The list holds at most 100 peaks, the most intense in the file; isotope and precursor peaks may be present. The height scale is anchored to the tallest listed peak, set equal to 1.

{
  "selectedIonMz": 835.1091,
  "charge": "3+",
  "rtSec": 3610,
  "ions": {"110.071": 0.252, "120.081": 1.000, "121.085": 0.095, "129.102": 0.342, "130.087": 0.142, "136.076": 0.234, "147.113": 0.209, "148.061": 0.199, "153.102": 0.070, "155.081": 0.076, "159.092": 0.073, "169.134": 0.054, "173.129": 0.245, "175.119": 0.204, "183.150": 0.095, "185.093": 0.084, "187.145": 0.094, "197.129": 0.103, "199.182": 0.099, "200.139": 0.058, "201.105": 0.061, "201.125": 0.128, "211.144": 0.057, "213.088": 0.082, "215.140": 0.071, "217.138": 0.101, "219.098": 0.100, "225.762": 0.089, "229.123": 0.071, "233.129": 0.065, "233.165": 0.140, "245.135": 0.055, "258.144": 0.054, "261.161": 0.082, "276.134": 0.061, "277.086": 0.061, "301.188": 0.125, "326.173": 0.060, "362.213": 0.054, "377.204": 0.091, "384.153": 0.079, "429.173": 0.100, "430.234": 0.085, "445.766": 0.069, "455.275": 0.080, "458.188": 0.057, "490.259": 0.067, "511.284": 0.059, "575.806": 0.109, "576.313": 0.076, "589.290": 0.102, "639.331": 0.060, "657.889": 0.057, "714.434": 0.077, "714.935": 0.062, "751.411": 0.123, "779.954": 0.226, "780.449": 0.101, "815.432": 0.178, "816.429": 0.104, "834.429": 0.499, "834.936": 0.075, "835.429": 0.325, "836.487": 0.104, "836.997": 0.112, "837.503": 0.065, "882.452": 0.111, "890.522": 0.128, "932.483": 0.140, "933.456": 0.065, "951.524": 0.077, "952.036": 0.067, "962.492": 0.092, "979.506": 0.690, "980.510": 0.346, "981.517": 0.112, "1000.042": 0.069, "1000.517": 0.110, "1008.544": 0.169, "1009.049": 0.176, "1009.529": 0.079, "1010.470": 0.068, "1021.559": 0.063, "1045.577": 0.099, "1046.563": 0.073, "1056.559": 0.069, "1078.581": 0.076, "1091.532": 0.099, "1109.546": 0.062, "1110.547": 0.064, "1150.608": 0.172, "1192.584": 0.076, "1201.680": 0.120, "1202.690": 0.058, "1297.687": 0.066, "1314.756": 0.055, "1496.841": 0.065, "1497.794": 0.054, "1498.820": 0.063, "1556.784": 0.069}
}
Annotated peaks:
immonium F: 120.08
immonium F iso1: 121.09
y1: 175.12
int. SGL: 258.14
b8++: 445.77
b4: 455.28
y9++: 490.26
b9++: 511.28
b10++: 575.81
b10++ iso1: 576.31
y7: 751.41
y8: 882.45
b8: 890.52
y9-NH3: 962.49
y9: 979.51
y9 iso1: 980.51
y9 iso2: 981.52
b9: 1021.56
y10: 1078.58
b10: 1150.61
b11: 1297.69
Best hit: LANRPPIQMEFQVPMFTASGLR
Posterior probability: 90%
Mods: none; Chemical formula: C112H179N31O30S2; Calculated mass: 2502.2876 Da; Share of listed intensity explained: 31%; Bond coverage: 10 of 21; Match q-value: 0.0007; Neutral mass: 2502.305 Da

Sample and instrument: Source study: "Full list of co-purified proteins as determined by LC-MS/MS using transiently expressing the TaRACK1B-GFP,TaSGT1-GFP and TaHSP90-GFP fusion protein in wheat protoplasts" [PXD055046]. This one is from Triticum aestivum. Recorded for this sample: material: protoplasts; genotype: transient expression of TaSGT1-GFP; treatment: bait TaSGT1-GFP; time: 16 h after transfection; extract: immunoprecipitation eluate. The proteins had been digested by trypsin. The data were collected using HCD fragmentation.